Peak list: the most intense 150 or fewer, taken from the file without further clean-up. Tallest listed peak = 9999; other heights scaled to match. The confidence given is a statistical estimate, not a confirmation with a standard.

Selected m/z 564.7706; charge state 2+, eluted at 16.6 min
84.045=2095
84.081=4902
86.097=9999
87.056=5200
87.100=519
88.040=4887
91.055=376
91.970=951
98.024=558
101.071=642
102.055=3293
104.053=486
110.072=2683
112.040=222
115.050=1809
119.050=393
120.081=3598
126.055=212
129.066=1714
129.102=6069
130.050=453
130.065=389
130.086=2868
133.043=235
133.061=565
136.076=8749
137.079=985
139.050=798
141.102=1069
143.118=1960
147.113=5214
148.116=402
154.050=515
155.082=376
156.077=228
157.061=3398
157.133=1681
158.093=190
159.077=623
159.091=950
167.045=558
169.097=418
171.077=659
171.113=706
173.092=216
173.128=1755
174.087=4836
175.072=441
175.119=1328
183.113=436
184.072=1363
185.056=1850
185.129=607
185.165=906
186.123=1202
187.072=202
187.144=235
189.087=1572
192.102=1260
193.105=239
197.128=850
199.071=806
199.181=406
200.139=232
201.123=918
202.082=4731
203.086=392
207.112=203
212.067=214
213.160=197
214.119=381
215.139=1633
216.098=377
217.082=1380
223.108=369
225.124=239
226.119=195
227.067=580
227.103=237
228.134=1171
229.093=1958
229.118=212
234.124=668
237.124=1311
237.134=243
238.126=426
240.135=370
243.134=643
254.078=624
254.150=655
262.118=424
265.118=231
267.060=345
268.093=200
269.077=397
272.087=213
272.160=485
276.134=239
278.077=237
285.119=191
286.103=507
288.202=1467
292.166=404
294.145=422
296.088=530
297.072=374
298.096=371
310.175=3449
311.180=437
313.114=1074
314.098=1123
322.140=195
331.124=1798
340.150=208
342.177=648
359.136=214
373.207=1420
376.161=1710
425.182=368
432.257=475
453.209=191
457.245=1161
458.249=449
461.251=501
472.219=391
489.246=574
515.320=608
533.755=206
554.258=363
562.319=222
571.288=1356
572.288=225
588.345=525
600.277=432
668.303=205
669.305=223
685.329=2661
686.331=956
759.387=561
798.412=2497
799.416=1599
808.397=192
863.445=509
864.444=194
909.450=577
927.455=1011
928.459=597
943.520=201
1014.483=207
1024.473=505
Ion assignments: 147.113 y1, 310.175 y2, 457.245 y3, 571.288 y4, 685.329 y5, 798.412 y6, 927.455 y7, 1014.483 y8, 202.082 b2, 331.124 b3, 129.102 y1-H2O, 130.086 y1-NH3, 292.166 y2-H2O, 554.258 y4-NH3, 668.303 y5-NH3, 909.450 y7-H2O, 184.072 b2-H2O, 185.056 b2-NH3, 313.114 b3-H2O, 314.098 b3-NH3, 87.056 a1, 174.087 a2, 189.087 internal-SE-CO, 199.071 internal-SE-H2O, 200.139 internal-LN-CO, 215.139 internal-EL-CO, 217.082 internal-SE, 225.124 internal-EL-H2O, 228.134 internal-LN, 229.093 internal-NN, 234.124 internal-NF-CO, 243.134 internal-EL, 262.118 internal-NF, 342.177 internal-LNN, 376.161 internal-NNF, 425.182 internal-NFY, 489.246 internal-LNNF, 84.045 immonium E-H2O, 84.081 immonium K-NH3, 86.097 immonium L/I, 102.055 immonium E, 120.081 immonium F, 136.076 immonium Y, 87.100 immonium L/I isotope, 137.079 immonium Y isotope, 148.116 y1 isotope, 203.086 b2 isotope, 311.180 y2 isotope, 458.249 y3 isotope, 572.288 y4 isotope, 686.331 y5 isotope, 799.416 y6 isotope, 928.459 y7 isotope
Peptide: NSELNNFYK (99%)
Chemical formula: C50H73N13O17; Bond coverage: 8 of 8; Measured neutral mass: 1127.527 Da; Order not fixed by the main ion series: none

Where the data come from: Protein cleavage by trypsin. Data were collected with HCD fragmentation on Q Exactive.